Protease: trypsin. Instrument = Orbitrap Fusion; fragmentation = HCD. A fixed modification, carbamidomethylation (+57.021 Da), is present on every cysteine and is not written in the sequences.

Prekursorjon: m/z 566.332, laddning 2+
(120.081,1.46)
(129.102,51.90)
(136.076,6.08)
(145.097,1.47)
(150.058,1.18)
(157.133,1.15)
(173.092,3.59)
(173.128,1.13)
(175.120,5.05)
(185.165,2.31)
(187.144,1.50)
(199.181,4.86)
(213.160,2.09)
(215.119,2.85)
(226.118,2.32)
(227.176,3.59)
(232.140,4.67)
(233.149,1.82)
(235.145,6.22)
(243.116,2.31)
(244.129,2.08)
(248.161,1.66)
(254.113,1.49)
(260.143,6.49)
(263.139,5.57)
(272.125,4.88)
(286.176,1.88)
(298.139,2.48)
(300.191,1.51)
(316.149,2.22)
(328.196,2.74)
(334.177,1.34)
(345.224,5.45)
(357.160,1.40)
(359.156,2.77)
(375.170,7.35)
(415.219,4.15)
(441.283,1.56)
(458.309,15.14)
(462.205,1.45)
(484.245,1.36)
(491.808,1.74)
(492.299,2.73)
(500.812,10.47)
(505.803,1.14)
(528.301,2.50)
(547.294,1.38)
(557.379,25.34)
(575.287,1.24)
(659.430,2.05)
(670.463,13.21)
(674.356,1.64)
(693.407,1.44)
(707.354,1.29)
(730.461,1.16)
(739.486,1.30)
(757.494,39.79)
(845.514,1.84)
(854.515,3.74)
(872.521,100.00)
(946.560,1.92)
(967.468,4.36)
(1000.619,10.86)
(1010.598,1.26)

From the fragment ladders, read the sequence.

Since the precursor at m/z 566.332 has charge 2+, its neutral mass is 1130.649 Da.

Reading the y ions from the C-terminus, with water plus a proton (19.018) as the start:
y1 175.120: +156.102 = R
y2 232.140: +57.020 = G
y3 345.224: +113.084 = L/I
y4 458.309: +113.085 = L/I
y5 557.379: +99.070 = V
y6 670.463: +113.084 = L/I
y7 757.494: +87.031 = S
y8 872.521: +115.027 = D
y9 1000.619: +128.098 = K
Gap from the last y ion to MH+: 131.04 = M

The b ladder begins at 1.007 (a proton) and is read from the N-terminus:
b2 260.143: +259.136 = a gap that fits K + M (order open)
b3 375.170: +115.027 = D
b4 462.205: +87.035 = S
b5 575.287: +113.082 = L/I
b6 674.356: +99.069 = V

Peptide: MKDSLVLLGR | calculated mass: 1130.648 Da. These steps cannot tell L from I.

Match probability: 0.99
Peak assignments: y1 = 175.12, LV-28 internal = 185.17, LL-28 internal = 199.18, LV internal = 213.16, LL internal = 227.18, y2 = 232.14, b2-17 = 243.12, KD internal = 244.13, b2 = 260.14, DSL-18 internal = 298.14, SLV internal = 300.19, DSL internal = 316.15, y3-17 = 328.20, y3 = 345.22, b3-18 = 357.16, b3 = 375.17, DSLV internal = 415.22, y4-17 = 441.28, y4 = 458.31, b4 = 462.21, y9-18^2 = 491.81, y9-17^2 = 492.30, y9^2 = 500.81, a5 = 547.29, y5 = 557.38, b5 = 575.29, y6 = 670.46, b6 = 674.36, y7-18 = 739.49, y7 = 757.49, y8-18 = 854.52, y8 = 872.52, y9 = 1000.62